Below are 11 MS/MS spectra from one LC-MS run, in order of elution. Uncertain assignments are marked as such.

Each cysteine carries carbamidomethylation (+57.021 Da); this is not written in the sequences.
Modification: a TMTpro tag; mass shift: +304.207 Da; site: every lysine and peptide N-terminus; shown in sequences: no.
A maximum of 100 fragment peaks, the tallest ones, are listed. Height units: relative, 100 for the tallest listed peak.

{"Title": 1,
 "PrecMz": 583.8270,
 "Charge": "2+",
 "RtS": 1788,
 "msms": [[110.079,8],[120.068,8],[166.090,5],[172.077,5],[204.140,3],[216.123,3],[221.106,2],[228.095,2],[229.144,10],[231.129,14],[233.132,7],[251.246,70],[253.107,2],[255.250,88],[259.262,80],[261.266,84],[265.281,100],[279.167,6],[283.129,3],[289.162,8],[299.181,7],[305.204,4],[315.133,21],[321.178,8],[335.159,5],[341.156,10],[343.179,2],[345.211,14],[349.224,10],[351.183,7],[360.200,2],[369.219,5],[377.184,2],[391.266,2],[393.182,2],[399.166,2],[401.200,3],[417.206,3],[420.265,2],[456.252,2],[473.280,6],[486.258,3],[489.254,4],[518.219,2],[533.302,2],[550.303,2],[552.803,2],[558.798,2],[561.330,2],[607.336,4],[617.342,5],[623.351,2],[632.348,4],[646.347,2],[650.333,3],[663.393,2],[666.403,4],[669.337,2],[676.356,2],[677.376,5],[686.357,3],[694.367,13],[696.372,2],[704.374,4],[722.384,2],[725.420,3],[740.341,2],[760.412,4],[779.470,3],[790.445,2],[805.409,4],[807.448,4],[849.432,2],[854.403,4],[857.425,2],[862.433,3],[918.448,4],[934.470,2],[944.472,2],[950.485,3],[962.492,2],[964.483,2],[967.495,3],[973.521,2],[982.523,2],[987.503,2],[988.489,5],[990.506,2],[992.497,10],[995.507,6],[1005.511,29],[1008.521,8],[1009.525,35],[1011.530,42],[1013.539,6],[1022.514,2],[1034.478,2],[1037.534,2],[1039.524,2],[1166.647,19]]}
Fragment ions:
m/z 360.200: y3
m/z 473.280: y4
m/z 617.342: y6
m/z 704.374: y7
m/z 805.409: y8
m/z 607.336: b4
m/z 694.367: b5
m/z 807.448: b6
m/z 343.179: y3-NH3
m/z 456.252: y4-NH3
m/z 686.357: y7-H2O
m/z 676.356: b5-H2O
m/z 1166.647: precursor
Likeliest peptide: GTSGSLQGR
Reliability: 0.90

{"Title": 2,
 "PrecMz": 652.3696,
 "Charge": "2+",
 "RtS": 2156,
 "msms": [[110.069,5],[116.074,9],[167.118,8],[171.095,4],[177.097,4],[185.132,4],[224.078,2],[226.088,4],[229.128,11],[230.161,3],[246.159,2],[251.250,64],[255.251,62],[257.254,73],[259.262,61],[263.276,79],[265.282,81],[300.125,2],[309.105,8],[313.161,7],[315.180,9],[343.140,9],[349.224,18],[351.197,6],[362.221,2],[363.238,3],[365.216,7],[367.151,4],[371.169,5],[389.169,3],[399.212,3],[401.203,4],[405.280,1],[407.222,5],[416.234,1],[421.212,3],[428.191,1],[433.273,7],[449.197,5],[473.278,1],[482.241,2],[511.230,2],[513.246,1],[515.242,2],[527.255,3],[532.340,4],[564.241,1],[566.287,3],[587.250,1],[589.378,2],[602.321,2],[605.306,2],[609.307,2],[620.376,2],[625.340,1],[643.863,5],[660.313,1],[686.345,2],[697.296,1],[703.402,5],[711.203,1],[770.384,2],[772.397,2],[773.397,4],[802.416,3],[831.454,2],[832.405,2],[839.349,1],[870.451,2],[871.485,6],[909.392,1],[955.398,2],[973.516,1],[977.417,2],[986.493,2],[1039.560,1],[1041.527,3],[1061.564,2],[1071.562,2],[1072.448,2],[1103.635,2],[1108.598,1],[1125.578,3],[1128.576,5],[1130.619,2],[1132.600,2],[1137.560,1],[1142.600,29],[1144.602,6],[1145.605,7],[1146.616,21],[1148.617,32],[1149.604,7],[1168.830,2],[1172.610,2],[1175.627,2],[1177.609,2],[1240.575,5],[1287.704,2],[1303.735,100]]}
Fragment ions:
m/z 246.159: y2
m/z 473.278: y4
m/z 772.397: y7
m/z 871.485: y8
m/z 433.273: b1
m/z 532.340: b2
m/z 703.402: b4
m/z 831.454: b5
m/z 229.128: y2-NH3
m/z 405.280: a1
m/z 643.863: precursor-NH3²⁺
m/z 1303.735: precursor
Likeliest peptide: QVGNQQVAR
Reliability: 0.90

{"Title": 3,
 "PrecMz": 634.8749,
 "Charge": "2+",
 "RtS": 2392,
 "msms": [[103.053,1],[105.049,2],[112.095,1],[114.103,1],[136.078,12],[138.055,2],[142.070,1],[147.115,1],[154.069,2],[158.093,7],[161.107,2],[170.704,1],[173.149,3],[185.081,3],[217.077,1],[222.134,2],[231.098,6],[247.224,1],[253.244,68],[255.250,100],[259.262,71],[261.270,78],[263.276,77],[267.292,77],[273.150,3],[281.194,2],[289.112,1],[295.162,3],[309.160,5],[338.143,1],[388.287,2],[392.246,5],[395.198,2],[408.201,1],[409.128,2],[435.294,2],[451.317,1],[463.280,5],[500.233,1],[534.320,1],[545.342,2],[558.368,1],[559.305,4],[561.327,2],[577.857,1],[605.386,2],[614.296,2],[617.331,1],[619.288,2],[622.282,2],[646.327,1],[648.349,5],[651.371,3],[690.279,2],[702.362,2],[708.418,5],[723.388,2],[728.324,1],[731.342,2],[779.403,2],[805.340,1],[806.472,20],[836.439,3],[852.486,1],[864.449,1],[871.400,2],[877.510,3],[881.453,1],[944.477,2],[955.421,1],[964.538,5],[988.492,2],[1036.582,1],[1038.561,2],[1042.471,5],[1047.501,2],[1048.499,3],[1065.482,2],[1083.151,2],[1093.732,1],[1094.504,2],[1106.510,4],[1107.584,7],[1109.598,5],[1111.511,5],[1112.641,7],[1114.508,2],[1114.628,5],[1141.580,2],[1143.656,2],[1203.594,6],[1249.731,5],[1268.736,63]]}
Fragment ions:
m/z 451.317: y1
m/z 605.386: y3
m/z 806.472: y6
m/z 877.510: y7
m/z 392.246: b1
m/z 463.280: b2
m/z 435.294: a2
m/z 1268.736: precursor
Likeliest peptide: SAGSGPGK
Reliability: 0.50

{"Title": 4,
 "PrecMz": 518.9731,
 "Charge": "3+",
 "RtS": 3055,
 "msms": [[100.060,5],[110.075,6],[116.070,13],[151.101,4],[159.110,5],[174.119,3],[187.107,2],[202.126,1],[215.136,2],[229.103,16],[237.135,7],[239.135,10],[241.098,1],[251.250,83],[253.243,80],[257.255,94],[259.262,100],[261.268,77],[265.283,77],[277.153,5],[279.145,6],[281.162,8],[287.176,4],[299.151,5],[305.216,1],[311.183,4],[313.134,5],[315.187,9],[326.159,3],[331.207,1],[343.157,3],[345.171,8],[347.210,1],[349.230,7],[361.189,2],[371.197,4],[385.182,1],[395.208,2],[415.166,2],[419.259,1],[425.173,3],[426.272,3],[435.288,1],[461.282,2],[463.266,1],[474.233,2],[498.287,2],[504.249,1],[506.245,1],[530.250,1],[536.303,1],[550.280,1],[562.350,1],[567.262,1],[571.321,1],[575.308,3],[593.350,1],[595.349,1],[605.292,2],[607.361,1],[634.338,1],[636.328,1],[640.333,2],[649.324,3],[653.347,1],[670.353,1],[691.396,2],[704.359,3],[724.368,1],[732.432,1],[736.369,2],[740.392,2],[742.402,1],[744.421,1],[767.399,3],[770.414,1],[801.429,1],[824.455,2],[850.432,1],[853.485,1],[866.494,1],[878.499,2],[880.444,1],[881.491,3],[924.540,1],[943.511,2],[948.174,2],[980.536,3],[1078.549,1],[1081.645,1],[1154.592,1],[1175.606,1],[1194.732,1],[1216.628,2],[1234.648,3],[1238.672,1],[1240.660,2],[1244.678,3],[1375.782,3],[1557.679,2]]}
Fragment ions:
m/z 361.189: y3
m/z 575.308: y5
m/z 704.359: y6
m/z 419.259: b1
m/z 1081.645: b4
m/z 1194.732: b5
m/z 305.216: tag ion
Likeliest peptide: NKETLEGR
Reliability: 0.90

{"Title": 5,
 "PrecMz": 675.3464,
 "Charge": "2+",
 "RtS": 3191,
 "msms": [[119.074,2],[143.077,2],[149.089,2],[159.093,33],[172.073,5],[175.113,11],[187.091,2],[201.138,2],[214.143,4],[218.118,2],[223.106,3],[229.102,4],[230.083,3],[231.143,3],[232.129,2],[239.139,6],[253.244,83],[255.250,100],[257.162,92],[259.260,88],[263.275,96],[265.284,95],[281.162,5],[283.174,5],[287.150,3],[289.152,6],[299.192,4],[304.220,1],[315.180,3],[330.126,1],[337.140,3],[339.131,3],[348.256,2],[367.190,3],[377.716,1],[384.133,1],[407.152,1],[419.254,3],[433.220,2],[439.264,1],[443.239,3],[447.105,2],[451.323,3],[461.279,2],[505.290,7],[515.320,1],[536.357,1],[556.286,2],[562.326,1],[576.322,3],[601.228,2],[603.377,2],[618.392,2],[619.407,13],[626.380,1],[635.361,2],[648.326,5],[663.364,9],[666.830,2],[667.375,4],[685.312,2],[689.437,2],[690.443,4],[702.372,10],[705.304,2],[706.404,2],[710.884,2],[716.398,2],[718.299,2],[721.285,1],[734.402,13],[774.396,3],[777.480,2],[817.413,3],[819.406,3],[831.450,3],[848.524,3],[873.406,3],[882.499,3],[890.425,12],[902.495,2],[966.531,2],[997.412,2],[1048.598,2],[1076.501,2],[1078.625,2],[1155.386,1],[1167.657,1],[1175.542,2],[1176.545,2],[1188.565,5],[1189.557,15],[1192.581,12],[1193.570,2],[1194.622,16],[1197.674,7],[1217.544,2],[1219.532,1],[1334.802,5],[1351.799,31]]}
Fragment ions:
m/z 702.372: y6
m/z 419.254: b1
m/z 648.326: b3
m/z 819.406: b5
m/z 890.425: b6
m/z 1076.501: b7
m/z 257.162: y2-NH3
m/z 443.239: y3-NH3
m/z 873.406: b6-NH3
m/z 666.830: precursor-NH3²⁺
m/z 159.093: imm W
Likeliest peptide: NNDNGAWVR
Reliability: 0.95

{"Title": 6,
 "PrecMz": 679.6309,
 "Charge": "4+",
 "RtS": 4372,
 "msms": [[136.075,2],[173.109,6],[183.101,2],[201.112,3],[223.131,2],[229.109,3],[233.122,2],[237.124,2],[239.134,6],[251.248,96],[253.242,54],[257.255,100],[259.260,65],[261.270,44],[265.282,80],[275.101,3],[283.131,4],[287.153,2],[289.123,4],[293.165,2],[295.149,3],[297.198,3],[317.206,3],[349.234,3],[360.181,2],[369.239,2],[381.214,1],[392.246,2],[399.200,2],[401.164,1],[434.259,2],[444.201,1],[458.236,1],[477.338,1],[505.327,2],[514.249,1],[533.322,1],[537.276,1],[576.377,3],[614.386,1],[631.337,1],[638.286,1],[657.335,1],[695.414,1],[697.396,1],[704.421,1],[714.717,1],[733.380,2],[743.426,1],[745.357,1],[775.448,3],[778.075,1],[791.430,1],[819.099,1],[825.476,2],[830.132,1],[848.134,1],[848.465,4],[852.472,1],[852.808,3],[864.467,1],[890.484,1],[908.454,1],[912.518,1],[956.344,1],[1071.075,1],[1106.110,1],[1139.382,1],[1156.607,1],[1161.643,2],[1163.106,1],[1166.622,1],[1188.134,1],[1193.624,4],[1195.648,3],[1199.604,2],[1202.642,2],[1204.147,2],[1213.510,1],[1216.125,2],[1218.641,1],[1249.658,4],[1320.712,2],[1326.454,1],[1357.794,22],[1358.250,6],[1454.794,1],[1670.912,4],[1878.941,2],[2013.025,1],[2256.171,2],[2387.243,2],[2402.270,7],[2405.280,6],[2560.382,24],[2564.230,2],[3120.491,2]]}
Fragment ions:
m/z 1193.624: y7
m/z 1106.110: y14²⁺
m/z 392.246: b1
m/z 505.327: b2
m/z 576.377: b3
m/z 704.421: b4
m/z 775.448: b5
m/z 890.484: b6
m/z 477.338: a2
m/z 1358.250: precursor²⁺
Likeliest peptide: SLAQADAEKQKEEAER
Reliability: 0.90

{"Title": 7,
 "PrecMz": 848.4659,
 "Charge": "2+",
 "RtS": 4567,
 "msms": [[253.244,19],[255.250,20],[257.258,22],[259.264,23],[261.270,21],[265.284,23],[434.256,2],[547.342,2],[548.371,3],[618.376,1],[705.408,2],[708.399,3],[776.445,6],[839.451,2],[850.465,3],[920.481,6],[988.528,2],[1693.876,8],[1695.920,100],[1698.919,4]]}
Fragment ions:
m/z 548.371: y2
m/z 708.399: y3
m/z 920.481: y5
m/z 434.256: b1
m/z 547.342: b2
m/z 618.376: b3
m/z 705.408: b4
m/z 776.445: b5
m/z 988.528: b7
m/z 839.451: precursor-H2O²⁺
m/z 1695.920: precursor
Likeliest peptide: ELASAPDCPK
Reliability: 0.90

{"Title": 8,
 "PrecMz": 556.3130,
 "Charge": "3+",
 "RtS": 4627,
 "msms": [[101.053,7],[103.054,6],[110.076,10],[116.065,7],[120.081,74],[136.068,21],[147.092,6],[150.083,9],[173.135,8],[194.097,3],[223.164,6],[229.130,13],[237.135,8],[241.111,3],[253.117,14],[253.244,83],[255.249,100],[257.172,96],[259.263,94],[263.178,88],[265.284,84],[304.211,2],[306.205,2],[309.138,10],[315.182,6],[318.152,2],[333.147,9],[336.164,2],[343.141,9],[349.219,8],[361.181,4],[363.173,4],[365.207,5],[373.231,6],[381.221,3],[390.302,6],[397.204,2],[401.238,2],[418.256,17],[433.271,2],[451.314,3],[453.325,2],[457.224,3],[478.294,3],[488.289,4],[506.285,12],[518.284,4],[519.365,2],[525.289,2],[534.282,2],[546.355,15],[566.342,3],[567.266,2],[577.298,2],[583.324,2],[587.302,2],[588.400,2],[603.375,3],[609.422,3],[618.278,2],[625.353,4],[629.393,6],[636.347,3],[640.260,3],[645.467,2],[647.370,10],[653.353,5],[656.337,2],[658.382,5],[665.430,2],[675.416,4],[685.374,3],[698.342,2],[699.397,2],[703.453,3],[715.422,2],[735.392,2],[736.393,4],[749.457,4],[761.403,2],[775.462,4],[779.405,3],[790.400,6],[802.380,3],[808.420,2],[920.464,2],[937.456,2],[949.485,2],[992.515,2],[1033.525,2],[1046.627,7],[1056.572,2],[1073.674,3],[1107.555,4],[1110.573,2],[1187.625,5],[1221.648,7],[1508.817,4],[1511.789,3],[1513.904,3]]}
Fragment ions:
m/z 779.405: y7
m/z 992.515: y9
m/z 1107.555: y10
m/z 675.416: b3
m/z 1221.648: b8
m/z 761.403: y7-H2O
m/z 658.382: b3-NH3
m/z 1056.572: b7-H2O
m/z 120.081: imm F
Likeliest peptide: RVDVNGEFATVR
Reliability: 0.85

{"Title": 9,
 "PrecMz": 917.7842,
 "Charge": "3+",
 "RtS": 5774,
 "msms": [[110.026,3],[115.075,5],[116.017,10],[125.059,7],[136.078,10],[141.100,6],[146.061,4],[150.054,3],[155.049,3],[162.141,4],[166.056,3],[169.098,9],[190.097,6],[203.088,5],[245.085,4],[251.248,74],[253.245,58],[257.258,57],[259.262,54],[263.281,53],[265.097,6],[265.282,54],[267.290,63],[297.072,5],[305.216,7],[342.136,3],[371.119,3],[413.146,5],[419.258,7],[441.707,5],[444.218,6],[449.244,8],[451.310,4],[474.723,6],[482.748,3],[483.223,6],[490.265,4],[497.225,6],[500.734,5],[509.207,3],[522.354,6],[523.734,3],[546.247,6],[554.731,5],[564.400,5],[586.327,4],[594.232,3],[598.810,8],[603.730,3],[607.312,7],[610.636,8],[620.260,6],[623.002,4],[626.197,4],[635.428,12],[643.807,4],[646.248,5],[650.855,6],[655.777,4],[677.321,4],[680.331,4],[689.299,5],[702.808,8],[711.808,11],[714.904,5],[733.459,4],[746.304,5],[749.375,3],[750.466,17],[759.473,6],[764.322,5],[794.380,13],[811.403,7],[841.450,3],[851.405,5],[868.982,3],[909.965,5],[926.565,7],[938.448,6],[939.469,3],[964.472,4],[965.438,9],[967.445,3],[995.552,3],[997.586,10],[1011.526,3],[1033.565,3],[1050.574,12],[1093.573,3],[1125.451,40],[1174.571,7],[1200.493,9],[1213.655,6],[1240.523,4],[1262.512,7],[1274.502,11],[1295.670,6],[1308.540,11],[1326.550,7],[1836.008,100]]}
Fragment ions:
m/z 564.400: y2
m/z 750.466: y4
m/z 1050.574: y7
m/z 1213.655: y8
m/z 607.312: y8²⁺
m/z 419.258: b1
m/z 680.331: b3
m/z 794.380: b4
m/z 851.405: b5
m/z 965.438: b6
m/z 1326.550: b10
m/z 1033.565: y7-NH3
m/z 598.810: y8-NH3²⁺
m/z 1295.670: y9-NH3
m/z 1308.540: b10-H2O
m/z 136.078: imm Y
m/z 305.216: tag ion
Likeliest peptide: NCTNGNCGGSLVYGNEDALK
Reliability: 0.90

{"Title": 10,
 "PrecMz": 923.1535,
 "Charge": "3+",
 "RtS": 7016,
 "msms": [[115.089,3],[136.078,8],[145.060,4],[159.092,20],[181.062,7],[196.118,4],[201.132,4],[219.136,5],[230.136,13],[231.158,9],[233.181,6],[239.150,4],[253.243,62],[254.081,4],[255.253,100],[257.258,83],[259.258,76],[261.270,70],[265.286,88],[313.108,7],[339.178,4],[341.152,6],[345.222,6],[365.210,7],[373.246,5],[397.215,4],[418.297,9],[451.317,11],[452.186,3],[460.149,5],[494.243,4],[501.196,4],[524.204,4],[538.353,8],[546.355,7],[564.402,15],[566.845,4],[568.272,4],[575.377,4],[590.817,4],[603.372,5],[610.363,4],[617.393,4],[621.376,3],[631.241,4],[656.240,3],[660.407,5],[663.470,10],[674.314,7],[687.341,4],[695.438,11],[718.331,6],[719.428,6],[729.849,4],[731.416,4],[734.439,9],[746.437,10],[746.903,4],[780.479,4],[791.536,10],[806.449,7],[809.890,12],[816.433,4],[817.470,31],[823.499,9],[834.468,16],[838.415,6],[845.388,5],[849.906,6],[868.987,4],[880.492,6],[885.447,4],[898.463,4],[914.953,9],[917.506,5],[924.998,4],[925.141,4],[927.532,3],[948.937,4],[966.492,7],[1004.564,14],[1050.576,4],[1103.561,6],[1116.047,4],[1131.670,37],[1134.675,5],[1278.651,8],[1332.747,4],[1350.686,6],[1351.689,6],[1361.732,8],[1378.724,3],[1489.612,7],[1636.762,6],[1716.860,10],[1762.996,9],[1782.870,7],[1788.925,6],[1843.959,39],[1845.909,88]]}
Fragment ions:
m/z 451.317: y1
m/z 564.402: y2
m/z 663.470: y3
m/z 791.536: y5
m/z 1131.670: y8
m/z 418.297: b1
m/z 546.355: b2
m/z 617.393: b3
m/z 746.437: b4
m/z 817.470: b5
m/z 1636.762: b12
m/z 816.433: y13-H2O²⁺
m/z 159.092: imm W
Likeliest peptide: LQAEAWDSSESQPQDGAVLK
Reliability: 0.90

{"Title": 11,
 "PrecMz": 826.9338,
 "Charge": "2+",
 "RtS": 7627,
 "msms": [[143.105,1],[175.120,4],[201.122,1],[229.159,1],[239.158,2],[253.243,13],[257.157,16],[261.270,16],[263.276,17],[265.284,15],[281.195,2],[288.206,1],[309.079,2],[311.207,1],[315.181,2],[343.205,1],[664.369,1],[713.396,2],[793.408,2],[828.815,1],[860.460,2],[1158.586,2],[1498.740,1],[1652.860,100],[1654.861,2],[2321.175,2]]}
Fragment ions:
m/z 175.120: y1
m/z 288.206: y2
m/z 713.396: y6
m/z 860.460: y7
m/z 664.369: b3
m/z 793.408: b4
m/z 1652.860: precursor
Likeliest peptide: DMLEFPAQELR
Reliability: 0.90

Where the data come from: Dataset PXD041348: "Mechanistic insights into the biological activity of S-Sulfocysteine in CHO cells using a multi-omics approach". Source organism: Cricetulus griseus. The study examines how S-sulfocysteine, a cysteine derivative used in feeds, is taken up and metabolized by antibody-producing CHO-K1 GS cells during a fed-batch process. Cells fed cysteine or S-sulfocysteine were sampled over culture days for metabolomics and TMT-based proteomics. These runs are high-pH fractions of one TMT-multiplexed day-10 proteome sample. Sample conditions: run type: fraction series; strain: CHO-K1 GS; material: cells; extract: tryptic peptides, high pH reversed-phase fraction; fraction: fraction 2. Digest: trypsin. These spectra were measured on timsTOF Pro.